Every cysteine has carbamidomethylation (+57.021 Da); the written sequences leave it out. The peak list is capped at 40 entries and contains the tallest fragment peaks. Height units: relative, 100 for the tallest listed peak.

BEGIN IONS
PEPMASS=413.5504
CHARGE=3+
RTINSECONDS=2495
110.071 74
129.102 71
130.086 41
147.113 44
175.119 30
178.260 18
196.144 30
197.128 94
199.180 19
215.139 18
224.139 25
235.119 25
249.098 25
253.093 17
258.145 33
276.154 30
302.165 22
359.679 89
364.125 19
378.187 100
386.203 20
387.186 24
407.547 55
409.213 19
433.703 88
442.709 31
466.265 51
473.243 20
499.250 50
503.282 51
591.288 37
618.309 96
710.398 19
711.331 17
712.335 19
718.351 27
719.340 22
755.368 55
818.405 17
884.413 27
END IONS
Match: QLIEHDVQEK
Est. probability: 99%
PTMs: none
Theoretical neutral mass: 1237.6303 Da
Precursor mass error: -0.7 ppm
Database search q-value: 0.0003
Taxon: Saccharomyces cerevisiae
Observed mass: 1237.629 Da
Order not fixed by the main ion series: Q1-L2, V7-Q8
Fragment assignments:
110.071  imm(H)
129.102  y1-H2O
130.086  y1-NH3
147.113  y1
224.139  b2-H2O
253.093  int. HD
258.145  y2-H2O
276.154  y2
302.165  b5-H2O++
359.679  b6-H2O++
378.187  y6++
386.203  y3-H2O
387.186  y3-NH3
407.547  p-H2O+++
409.213  b7-H2O++
433.703  y7-H2O++
442.709  y7++
466.265  b4-H2O
473.243  b8-H2O++
499.250  y8++
503.282  y4
618.309  y5
718.351  b6-H2O
719.340  b6-NH3
755.368  y6
818.405  b7-NH3
884.413  y7

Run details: The sample under study is from Saccharomyces cerevisiae. Conditions of this sample: material: recombinant full-length Sgo1 with condensin holo-complex; treatment: BS3 crosslinking; extract: gel band, GluC then trypsin digest. The protein sample was treated with trypsin for digestion. The mass spectrometer was Orbitrap Fusion Lumos.